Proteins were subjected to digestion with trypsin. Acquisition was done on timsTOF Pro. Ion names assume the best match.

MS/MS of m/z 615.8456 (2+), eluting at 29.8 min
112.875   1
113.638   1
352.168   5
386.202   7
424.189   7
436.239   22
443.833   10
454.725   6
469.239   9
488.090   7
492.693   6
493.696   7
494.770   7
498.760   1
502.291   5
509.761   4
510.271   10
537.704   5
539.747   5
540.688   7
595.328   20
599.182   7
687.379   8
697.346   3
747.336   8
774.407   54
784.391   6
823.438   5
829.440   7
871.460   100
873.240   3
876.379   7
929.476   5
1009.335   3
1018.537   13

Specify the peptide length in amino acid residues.
The peptide has 11 residues.

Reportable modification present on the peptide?
No modification to report.

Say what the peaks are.
y4 502.291, y6 687.379, y7 774.407, y8 871.460, y8^2+ 436.239, y9 1018.537, y9^2+ 509.761, y3-NH3 386.202, internal PSGQV 469.239

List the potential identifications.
{"VLFPSGQVVER": "99%"}

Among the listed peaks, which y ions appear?
y4, y6, y7, y8 and y9.

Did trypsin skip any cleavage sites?
The peptide contains none.

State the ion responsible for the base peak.
The peak at m/z 871.460 belongs to y8, i.e. the last 8 residues (PSGQVVER), charge 1+.

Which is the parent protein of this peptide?
Mitochondrial rRNA methyltransferase 3 (MRM3, A0A8D1VX14), residues 40 to 50 (shared; other genes: 3).